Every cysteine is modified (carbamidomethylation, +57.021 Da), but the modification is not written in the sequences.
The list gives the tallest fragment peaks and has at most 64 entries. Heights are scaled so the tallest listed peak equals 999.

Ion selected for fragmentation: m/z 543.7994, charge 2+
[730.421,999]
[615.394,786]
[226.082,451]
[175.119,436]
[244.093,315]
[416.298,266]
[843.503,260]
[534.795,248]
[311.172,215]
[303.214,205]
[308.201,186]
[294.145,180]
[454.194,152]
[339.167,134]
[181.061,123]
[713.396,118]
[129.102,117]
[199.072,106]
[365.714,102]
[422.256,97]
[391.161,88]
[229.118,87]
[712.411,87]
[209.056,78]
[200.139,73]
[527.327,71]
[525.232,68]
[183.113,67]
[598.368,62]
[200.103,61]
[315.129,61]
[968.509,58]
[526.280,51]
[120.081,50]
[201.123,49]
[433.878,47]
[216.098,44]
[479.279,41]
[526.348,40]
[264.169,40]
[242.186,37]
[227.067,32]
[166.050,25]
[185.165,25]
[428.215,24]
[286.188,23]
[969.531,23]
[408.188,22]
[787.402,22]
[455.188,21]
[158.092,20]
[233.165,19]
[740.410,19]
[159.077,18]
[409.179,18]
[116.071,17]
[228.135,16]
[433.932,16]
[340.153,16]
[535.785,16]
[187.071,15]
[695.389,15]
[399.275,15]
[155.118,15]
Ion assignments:
730.421: y6
615.394: y5
226.082: b2-H2O
175.119: y1
244.093: b2
416.298: y3
843.503: y7
534.795: precursor-H2O++
303.214: y2
308.201: y5++
454.194: b4-H2O
339.167: b3-H2O
713.396: y6-NH3
365.714: y6++
422.256: y7++
229.118: int. ID
712.411: y6-H2O
200.139: int. NI-CO
527.327: y4-NH3
525.232: b5-H2O
598.368: y5-NH3
200.103: int. AQ
315.129: int. DAQ
201.123: int. ID-CO
216.098: a2
479.279: y8++
526.348: y4-H2O
264.169: y4-NH3++
242.186: int. LK
227.067: b2-NH3
428.215: int. IDAQ
286.188: y2-NH3
158.092: y1-NH3
159.077: int. DA-CO
228.135: int. NI
340.153: b3-NH3
187.071: int. DA
399.275: y3-NH3
Best match: ENIDAQLKR [near certain]
Modifications: none
Chemical formula: C45H79N15O16
Calculated mass: 1085.5829 Da
Explained intensity: 80%
From protein: Nuclear pore glycoprotein p62 (NUP62, P37198)
Residues: 438-446
Protein's organism: Homo sapiens

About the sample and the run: The sample under study is from Homo sapiens. Fragmented by HCD.